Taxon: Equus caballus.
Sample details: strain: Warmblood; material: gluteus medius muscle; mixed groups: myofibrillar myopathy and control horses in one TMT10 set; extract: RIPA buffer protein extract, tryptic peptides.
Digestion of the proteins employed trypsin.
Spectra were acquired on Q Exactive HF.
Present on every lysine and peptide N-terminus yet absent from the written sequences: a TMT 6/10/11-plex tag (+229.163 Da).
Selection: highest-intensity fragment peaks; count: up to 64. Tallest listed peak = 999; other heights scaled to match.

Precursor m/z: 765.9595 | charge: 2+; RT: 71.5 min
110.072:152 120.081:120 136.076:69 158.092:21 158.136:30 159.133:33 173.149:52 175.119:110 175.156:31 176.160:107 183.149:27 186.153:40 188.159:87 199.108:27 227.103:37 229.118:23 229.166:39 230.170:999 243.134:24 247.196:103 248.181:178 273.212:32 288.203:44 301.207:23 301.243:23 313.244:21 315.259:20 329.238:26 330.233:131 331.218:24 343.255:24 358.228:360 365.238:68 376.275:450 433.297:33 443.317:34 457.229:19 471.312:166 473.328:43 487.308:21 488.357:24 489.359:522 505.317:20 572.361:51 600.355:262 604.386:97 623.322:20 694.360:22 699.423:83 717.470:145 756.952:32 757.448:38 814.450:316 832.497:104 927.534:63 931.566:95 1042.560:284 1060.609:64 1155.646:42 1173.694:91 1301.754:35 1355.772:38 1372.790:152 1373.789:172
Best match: QLEVDIDIK - secure, 99%
Modifications: only the fixed ones; Elemental formula: C63[13C]8H121N13[15N]2O21; Monoisotopic mass: 1529.9071 Da; Explained intensity: 68%; Protein: Fibrinogen alpha chain (FGA, A0A3Q2HTG2); Position in protein: 165-173; Species: Equus caballus; Precursor neutral mass: 1529.904 Da
Peaks accounted for:
110.072 152 ?
120.081 120 ?
136.076 69 ?
158.092 21 ?
158.136 30 ?
159.133 33 ?
173.149 52 ?
175.119 110 ?
175.156 31 ?
176.160 107 ?
183.149 27 ?
186.153 40 ?
188.159 87 ?
199.108 27 ?
227.103 37 ?
229.118 23 int(EV)
229.166 39 ?
230.170 999 tag ion
243.134 24 int(LE)
247.196 103 ?
248.181 178 ?
273.212 32 ?
288.203 44 ?
301.207 23 ?
301.243 23 ?
313.244 21 ?
315.259 20 ?
329.238 26 ?
330.233 131 a1
331.218 24 ?
343.255 24 ?
358.228 360 b1
365.238 68 ?
376.275 450 y1
433.297 33 ?
443.317 34 a2
457.229 19 int(LEVD)
471.312 166 b2
473.328 43 ?
487.308 21 ?
488.357 24 ?
489.359 522 y2
505.317 20 ?
572.361 51 a3
600.355 262 b3
604.386 97 y3
623.322 20 ?
694.360 22 ?
699.423 83 b4
717.470 145 y4
756.952 32 prec-H2O++
757.448 38 prec-NH3++
814.450 316 b5
832.497 104 y5
927.534 63 b6
931.566 95 y6
1042.560 284 b7
1060.609 64 y7
1155.646 42 b8
1173.694 91 y8
1301.754 35 ?
1355.772 38 ?
1372.790 152 ?
1373.789 172 ?